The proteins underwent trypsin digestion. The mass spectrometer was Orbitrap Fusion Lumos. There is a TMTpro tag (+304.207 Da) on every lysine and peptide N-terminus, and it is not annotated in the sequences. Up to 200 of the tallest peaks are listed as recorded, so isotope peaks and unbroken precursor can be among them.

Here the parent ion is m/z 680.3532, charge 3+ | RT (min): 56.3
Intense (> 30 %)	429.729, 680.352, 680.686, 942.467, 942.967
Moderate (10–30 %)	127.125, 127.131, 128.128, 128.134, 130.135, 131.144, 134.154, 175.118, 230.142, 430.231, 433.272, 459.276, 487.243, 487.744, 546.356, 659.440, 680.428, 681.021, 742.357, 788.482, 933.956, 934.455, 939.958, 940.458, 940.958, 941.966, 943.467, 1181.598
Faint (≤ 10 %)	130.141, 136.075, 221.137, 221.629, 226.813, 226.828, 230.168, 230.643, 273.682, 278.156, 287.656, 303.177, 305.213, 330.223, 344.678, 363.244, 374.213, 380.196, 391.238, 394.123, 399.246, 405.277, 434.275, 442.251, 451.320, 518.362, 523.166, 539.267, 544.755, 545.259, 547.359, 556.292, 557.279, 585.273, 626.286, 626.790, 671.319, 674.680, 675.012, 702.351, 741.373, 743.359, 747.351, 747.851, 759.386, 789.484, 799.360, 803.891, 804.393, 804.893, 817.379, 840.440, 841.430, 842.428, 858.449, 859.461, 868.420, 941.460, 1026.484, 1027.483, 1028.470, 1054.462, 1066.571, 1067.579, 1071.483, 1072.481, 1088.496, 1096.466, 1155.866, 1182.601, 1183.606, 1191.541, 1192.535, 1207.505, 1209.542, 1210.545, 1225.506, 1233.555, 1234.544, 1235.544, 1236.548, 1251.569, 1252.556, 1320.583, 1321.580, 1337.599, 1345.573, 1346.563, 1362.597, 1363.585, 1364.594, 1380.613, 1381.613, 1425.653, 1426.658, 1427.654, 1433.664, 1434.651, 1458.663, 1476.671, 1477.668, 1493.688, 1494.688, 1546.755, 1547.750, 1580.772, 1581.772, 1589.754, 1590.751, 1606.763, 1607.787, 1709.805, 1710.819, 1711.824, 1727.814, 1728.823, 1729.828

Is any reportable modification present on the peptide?
No, none to report.

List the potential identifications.
QLLEYDDVANDQRR - 99%

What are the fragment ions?
precursor(3+) at 680.352; y7(2+) at 429.729; b2 at 546.356; tag reporter at 128.128; tag reporter at 127.131; b1 at 433.272; y8(2+) at 487.243; b4 at 788.482; y3(2+) at 230.142; tag reporter at 134.154; tag reporter at 127.125; tag reporter at 128.134; tag reporter at 131.144; y7(2+) M+1 at 430.231; b3 at 659.440; y1 at 175.118; y3 at 459.276; y8(2+) M+1 at 487.744; y6-NH3 at 742.357; tag reporter at 130.135; b7 at 1181.598; b7 M+1 at 1182.601; b4 M+1 at 789.484; imm(Y) at 136.075; y10(2+) at 626.286; y7 at 858.449; y10(2+) M+1 at 626.790; y5-NH3 at 671.319; y7-NH3 at 841.430; y3-NH3 at 442.251; b2 M+1 at 547.359; y9-NH3 at 1071.483; YDD internal at 394.123; y6-NH3 M+1 at 743.359; y13(2+) M+1 at 804.393; y10-NH3 at 1234.544; precursor-NH3(3+) M+1 at 675.012; y7-H2O at 840.440; precursor-NH3(3+) at 674.680; b6 at 1066.571; y10-NH3 M+1 at 1235.544; y6(2+) at 380.196; y11-NH3 at 1363.585; y3(2+) M+1 at 230.643; tag reporter at 130.141; y12-NH3 at 1476.671; y13(2+) at 803.891; y7-NH3 M+1 at 842.428; y9-NH3 M+1 at 1072.481; y11-NH3 M+1 at 1364.594; y12-NH3 M+1 at 1477.668; a1 at 405.277; y6 at 759.386; a2 at 518.362; b6 M+1 at 1067.579; b1 M+1 at 434.275; y4-NH3 at 557.279; y12(2+) M+1 at 747.851; whole tag at 305.213; y4(2+) at 287.656; y13-NH3 M+1 at 1590.751; y13-NH3 at 1589.754; b11 M+1 at 1581.772; y6-H2O at 741.373; y12(2+) at 747.351; y3-NH3(2+) at 221.629; b11 at 1580.772; y5(2+) at 344.678; y11 M+1 at 1381.613; y9(2+) M+1 at 545.259; y13(2+) M+2 at 804.893; y12 M+1 at 1494.688; y9(2+) at 544.755; y4-H2O at 556.292; EYDD internal at 523.166; y11 at 1380.613; b7 M+2 at 1183.606; y10 at 1251.569; y11-H2O at 1362.597; y9 at 1088.496; y10-NH3 M+2 at 1236.548; y12 at 1493.688; y10-H2O at 1233.555; y13 at 1606.763

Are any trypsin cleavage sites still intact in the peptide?
The sequence shows 1: after R13.

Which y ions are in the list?
y1, y3, y4, y5, y6, y7, y8, y9, y10, y11, y12 and y13.

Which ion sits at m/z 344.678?
m/z 344.678 corresponds to y5(2+), i.e. the last 5 residues (NDQRR), charge 2+.